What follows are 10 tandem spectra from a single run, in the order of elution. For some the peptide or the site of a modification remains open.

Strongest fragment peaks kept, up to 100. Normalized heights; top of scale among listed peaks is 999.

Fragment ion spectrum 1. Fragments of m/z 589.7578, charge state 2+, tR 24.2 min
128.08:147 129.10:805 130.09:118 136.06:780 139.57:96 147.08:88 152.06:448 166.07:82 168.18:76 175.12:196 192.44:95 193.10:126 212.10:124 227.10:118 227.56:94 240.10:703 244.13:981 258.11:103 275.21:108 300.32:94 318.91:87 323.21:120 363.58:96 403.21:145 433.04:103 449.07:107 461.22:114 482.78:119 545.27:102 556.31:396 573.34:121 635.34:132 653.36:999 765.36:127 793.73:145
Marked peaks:
ion	m/z
y1	147.08
y2-NH3	227.10
b2-H2O	240.10
y2	244.13
b2	258.11
internal PPK	323.21
y5	556.31
y6-H2O	635.34
y6	653.36
ID: EQST(+79.97)PPKSPQ (confidence 60%); or EQS(+79.97)TPPKSPQ (confidence 35%)

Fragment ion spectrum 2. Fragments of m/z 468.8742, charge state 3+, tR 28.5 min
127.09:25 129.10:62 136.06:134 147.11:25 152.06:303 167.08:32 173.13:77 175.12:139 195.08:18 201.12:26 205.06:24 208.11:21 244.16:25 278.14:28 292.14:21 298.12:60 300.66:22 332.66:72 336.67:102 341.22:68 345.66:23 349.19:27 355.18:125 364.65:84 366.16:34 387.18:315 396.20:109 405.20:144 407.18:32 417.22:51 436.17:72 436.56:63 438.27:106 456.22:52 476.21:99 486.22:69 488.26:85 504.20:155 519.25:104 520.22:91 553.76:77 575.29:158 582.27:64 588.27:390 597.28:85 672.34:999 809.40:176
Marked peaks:
ion	m/z
a2	173.13
y1	175.12
b2	201.12
y7++	336.67
internal PMH	366.16
y8-H2O++	396.20
y8++	405.20
y4	417.22
y5	488.26
y10++	519.25
y11-H3PO4++	553.76
y6	575.29
y12-H3PO4++	597.28
y7	672.34
y8	809.40
ID: ISS(+79.97)PMHPSAGGQR (confidence 99%)
Formula: C54H90N19O21PS | Explained intensity: 47%

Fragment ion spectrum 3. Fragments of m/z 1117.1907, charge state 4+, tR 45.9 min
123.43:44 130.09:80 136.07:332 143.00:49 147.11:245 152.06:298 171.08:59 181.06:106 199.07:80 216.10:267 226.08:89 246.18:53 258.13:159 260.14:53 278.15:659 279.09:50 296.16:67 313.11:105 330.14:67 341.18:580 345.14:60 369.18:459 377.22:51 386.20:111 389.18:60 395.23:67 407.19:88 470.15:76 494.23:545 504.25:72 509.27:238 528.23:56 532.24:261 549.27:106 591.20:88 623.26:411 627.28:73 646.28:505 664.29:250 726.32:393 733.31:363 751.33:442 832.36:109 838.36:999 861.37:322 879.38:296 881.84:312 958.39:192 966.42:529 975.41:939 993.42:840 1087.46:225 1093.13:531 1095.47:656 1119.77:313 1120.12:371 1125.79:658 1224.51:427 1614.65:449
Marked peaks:
ion	m/z
y1-NH3	130.09
y1	147.11
b2-NH3	199.07
b2	216.10
y2-H2O	260.14
y2	278.15
internal YD	279.09
internal PPT	296.16
internal SQN	330.14
internal EQS	345.14
b4-NH3	369.18
b4	386.20
y3-H2O	389.18
internal PPTV	395.23
y3	407.19
y4	494.23
internal PPTVN	509.27
b5-NH3	532.24
b5	549.27
y5	623.26
b6-H2O	646.28
b6	664.29
b7-H2O	733.31
b7	751.33
y7	838.36
b8-H2O	861.37
b8	879.38
y8	966.42
b9-H2O	975.41
b9	993.42
y9	1095.47
y10	1224.51
y14-H3PO4	1614.65
ID: QSGLYDSQNPPTVNNC(+57.02)AQDRES(+79.97)PDGS(+79.97)YTEEQSQESEMK (confidence 55%); or QSGLYDSQNPPT(+79.97)VNNC(+57.02)AQDRESPDGS(+79.97)YTEEQSQESEMK (confidence 10%); or QSGLYDSQNPPT(+79.97)VNNC(+57.02)AQDRES(+79.97)PDGSYTEEQSQESEMK (confidence 10%)

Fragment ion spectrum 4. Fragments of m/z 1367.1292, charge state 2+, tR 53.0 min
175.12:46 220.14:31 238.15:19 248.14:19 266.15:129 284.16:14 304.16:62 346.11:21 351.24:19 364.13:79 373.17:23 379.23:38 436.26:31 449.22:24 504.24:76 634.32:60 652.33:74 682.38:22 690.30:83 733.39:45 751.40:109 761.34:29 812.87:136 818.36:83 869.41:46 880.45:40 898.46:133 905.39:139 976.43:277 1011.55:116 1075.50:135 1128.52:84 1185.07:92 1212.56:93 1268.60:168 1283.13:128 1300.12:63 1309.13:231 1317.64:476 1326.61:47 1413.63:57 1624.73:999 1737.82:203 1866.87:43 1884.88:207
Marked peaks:
ion	m/z
y1	175.12
b3-H3PO4	266.15
y2	304.16
b3-H2O	346.11
b3	364.13
internal GSEV	373.17
b4-H3PO4	379.23
b5-H3PO4	436.26
y4	504.24
b7-H3PO4	652.33
y6	690.30
b8-H3PO4	751.40
y7	761.34
y16++	812.87
y8	818.36
y17++	869.41
b9-H3PO4	898.46
y9	905.39
y10	976.43
b10-H3PO4	1011.55
y11	1075.50
y12	1212.56
y13	1326.61
y14	1413.63
y16	1624.73
y17	1737.82
y18-H2O	1866.87
y18	1884.88
ID: S(+79.97)PVIGSEVFLPNSNHVASGAGEAEER (confidence 98%)
Formula: C113H178N33O44P | Explained intensity: 70%

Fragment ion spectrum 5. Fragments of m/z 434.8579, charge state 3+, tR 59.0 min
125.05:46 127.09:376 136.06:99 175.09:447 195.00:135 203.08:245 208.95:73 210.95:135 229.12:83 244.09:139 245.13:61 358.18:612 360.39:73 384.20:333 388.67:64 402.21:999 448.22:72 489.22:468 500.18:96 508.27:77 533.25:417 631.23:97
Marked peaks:
ion	m/z
a2	175.09
b2	203.08
internal LD	229.12
internal DQ	244.09
internal ML	245.13
y4-H3PO4	402.21
y4	500.18
y5-H3PO4	533.25
y5	631.23
ID: AMLDQLMGTS(+79.97)R (confidence 65%); or AMLDQLMGT(+79.97)SR (confidence 25%)

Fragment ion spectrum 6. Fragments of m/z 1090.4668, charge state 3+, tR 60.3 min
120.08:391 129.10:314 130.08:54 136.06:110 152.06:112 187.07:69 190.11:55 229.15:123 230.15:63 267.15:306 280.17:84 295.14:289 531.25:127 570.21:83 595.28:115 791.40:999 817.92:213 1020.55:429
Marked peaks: none
ID: not identified

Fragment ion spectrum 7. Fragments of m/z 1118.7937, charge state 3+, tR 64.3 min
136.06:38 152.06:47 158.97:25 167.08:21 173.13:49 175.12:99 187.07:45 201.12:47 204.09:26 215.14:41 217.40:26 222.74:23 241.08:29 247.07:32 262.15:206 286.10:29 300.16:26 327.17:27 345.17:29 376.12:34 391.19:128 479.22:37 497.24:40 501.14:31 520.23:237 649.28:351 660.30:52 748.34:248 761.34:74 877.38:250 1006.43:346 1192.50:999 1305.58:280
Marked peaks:
ion	m/z
a2	173.13
y1	175.12
internal GE	187.07
b2	201.12
internal DM	247.07
y2	262.15
internal ELG	300.16
b4-H2O	327.17
b4	345.17
internal DME	376.12
y3	391.19
y4	520.23
y5	649.28
y6	748.34
y7	877.38
y8	1006.43
y10	1192.50
y11	1305.58
ID: SISGSTYT(+79.97)PSEAGNELDMELGEEEVEEESR (confidence 45%); or SISGS(+79.97)TYTPSEAGNELDMELGEEEVEEESR (confidence 20%); or SISGST(+79.97)YTPSEAGNELDMELGEEEVEEESR (confidence 15%); or SISGSTYTPS(+79.97)EAGNELDMELGEEEVEEESR (confidence 10%)

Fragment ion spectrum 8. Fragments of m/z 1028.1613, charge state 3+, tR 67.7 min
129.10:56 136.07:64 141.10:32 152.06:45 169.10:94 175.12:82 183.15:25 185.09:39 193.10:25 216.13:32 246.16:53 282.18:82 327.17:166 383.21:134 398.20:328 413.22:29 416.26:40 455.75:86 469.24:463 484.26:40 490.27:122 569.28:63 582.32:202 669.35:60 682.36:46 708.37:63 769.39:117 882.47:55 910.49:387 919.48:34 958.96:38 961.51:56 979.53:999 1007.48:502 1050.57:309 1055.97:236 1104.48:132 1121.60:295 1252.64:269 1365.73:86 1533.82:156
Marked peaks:
ion	m/z
internal PA-CO	141.10
internal PA	169.10
y1	175.12
internal PS	185.09
b2	216.13
internal PAL	282.18
y3	383.21
internal PALM	413.22
internal PALMA	484.26
y9++	490.27
y5	569.28
b6-H3PO4	582.32
b7-H3PO4	669.35
y6	682.36
y7	769.39
y8	882.47
y9	979.53
y10	1050.57
y11	1121.60
y12	1252.64
y13	1365.73
y15	1533.82
ID: SKSLS(+79.97)PSLLGY(+79.97)QQPALMAAPLSLADAHR (confidence 55%); or SKS(+79.97)LSPSLLGY(+79.97)QQPALMAAPLSLADAHR (confidence 10%); or SKSLSPS(+79.97)LLGY(+79.97)QQPALMAAPLSLADAHR (confidence 10%); or SKSLS(+79.97)PS(+79.97)LLGYQQPALMAAPLSLADAHR (confidence 10%)

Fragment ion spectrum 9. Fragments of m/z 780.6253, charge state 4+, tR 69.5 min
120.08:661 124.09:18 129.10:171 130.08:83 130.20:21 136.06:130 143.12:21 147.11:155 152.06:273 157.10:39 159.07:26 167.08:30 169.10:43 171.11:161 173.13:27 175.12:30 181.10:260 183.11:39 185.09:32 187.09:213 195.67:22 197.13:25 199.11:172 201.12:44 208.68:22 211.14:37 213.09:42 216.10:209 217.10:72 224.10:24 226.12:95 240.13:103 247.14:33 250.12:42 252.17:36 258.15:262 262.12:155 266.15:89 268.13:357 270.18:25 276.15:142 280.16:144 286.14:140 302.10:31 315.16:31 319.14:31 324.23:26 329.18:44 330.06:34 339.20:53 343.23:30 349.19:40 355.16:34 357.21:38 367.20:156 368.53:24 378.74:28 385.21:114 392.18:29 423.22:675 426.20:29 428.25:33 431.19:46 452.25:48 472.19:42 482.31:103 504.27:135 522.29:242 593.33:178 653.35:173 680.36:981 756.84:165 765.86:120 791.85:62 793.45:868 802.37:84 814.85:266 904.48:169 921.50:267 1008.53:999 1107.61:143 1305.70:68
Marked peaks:
ion	m/z
immonium F	120.08
y1-H2O	129.10
y1-NH3	130.08
internal AV-CO	143.12
y1	147.11
internal SP-CO	157.10
internal SA	159.07
internal SP-H2O	167.08
internal AV	171.11
internal TV-CO	173.13
internal PT-H2O	181.10
internal TV-H2O	183.11
internal SP	185.09
internal PT	199.11
internal TV	201.12
internal SQ	216.10
internal VF	247.14
y2-H2O	258.15
b2	262.12
y2	276.15
internal DAV	286.14
internal DAD	302.10
internal VSQ	315.16
b3	319.14
internal SQL	329.18
internal LDK	357.21
internal VSPT	385.21
y3	423.22
internal ALDK	428.25
y8-H2O++	452.25
y4	522.29
y5	593.33
y12++	653.35
y6	680.36
b15-H3PO4++	765.86
y7	793.45
b8-H3PO4	802.37
b15++	814.85
y8-NH3	904.48
y8	921.50
y9	1008.53
y10	1107.61
y12	1305.70
ID: FNGS(+79.97)TEALDKLDADAVSPTVSQLSAVFEK (confidence 60%); or FNGST(+79.97)EALDKLDADAVSPTVSQLSAVFEK (confidence 35%)

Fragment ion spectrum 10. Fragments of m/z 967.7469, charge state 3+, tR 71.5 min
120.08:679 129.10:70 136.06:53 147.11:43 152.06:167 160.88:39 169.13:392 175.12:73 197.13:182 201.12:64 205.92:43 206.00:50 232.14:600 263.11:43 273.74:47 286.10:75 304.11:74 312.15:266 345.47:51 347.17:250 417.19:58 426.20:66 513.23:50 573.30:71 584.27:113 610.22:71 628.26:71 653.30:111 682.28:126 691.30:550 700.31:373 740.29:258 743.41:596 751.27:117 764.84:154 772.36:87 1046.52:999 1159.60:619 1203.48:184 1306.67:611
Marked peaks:
ion	m/z
immonium F	120.08
internal PV-CO	169.13
y1	175.12
internal PV	197.13
internal IS	201.12
y2	232.14
internal STD-H2O	286.10
internal STD	304.11
b3-NH3	312.15
y3	347.17
b5	573.30
b7	743.41
b10	1046.52
b11	1159.60
b12	1306.67
ID: KAELMGISTDIFPVDNS(+79.97)DTS(+79.97)SSVDGR (confidence 15%); or KAELMGISTDIFPVDNSDT(+79.97)S(+79.97)SSVDGR (confidence 10%); or KAELMGISTDIFPVDNS(+79.97)DTSS(+79.97)SVDGR (confidence 10%); or KAELMGISTDIFPVDNSDTS(+79.97)S(+79.97)SVDGR (confidence 10%)

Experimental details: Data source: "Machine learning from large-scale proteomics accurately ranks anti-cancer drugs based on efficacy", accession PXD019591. The origin of the sample is Homo sapiens. The protease here was trypsin. The mass spectrometer was Q Exactive Plus.